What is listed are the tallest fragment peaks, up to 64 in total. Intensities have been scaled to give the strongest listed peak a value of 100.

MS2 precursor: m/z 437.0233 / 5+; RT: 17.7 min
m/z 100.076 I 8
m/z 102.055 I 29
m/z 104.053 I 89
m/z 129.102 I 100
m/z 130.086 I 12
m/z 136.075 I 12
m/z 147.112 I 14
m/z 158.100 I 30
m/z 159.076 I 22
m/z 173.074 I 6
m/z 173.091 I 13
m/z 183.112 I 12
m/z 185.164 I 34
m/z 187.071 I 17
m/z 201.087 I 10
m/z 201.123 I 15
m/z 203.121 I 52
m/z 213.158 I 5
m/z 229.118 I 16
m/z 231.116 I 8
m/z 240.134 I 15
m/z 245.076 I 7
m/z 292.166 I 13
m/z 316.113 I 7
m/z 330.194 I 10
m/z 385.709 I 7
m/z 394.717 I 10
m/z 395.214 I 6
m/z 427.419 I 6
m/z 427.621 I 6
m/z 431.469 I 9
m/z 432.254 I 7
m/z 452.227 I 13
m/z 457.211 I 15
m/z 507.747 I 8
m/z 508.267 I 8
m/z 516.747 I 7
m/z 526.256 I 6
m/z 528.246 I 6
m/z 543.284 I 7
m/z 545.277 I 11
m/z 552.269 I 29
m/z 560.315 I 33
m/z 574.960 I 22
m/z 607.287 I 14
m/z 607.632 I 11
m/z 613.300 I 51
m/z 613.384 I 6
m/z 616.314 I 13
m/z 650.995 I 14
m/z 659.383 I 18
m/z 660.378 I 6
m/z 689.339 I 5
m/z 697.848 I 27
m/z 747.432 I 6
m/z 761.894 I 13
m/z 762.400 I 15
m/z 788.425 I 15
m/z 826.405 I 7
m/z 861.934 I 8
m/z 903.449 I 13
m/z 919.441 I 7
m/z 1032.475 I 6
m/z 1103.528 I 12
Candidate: MVLDAEKYKAEDEVQREK (0.99)
Mods: none
Calculated monoisotopic mass: 2180.0783 Da
Error: +0.8 ppm
Matched intensity: 82%
Organism: Homo sapiens
Stretches of unproven order: M1-V2, R16-E17
Identified fragments: 102.06 imm E; 104.05 imm M; 129.10 y1-H2O; 130.09 y1-NH3; 136.08 imm Y; 147.11 y1; 159.08 int. DA-CO; 173.09 int. AE-CO; 185.16 int. VL-CO; 187.07 int. DA; 201.09 int. AE; 201.12 int. LD-CO; 203.12 a2; 213.16 int. VL; 229.12 int. LD; 231.12 b2; 245.08 int. ED; 292.17 int. KY; 316.11 int. DAE; 330.19 y5^2; 385.71 y6-H2O^2; 394.72 y6^2; 432.25 y3; 452.23 y7^2; 507.75 y8-H2O^2; 508.27 y12^3; 516.75 y8^2; 543.28 y4-NH3; 552.27 y9^2; 560.32 y4; 574.96 y14^3; 613.30 y15^3; 616.31 y10^2; 651.00 y16^3; 659.38 y5; 689.34 y11-NH3^2; 697.85 y11^2; 761.89 y12^2; 762.40 y12^2 isotope; 788.43 y6; 826.41 y13^2; 861.93 y14^2; 903.45 y7; 919.44 y15^2; 1103.53 y9

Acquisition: Species sampled: Homo sapiens. Protease: trypsin. The peptide ions were fragmented by HCD.